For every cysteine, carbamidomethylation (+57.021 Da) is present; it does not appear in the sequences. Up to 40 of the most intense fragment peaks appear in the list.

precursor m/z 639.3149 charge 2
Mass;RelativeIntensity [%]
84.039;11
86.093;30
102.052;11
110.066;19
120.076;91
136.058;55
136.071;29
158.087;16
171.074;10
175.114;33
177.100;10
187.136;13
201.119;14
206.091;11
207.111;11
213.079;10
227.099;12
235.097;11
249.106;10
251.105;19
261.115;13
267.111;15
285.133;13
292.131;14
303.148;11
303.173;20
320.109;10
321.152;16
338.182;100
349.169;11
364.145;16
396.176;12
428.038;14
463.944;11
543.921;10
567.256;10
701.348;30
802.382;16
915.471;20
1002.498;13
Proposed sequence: AGFSTITFDYR
Confidence: 0.90
Mods: none | Matched intensity: 18% | Cleavages seen: 3 of 10 | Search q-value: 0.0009
What each peak is: [(338.182, "y_2"), (915.471, "y_7"), (321.152, "y_2-NH3"), (1002.498, "y_8")]

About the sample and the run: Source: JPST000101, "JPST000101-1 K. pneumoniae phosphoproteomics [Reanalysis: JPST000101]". Organism(s): Klebsiella pneumoniae. Recorded for this sample: extract: phosphopeptide enrichment. Enzymatic digestion was performed using trypsin. Acquisition was done on TripleTOF 5600.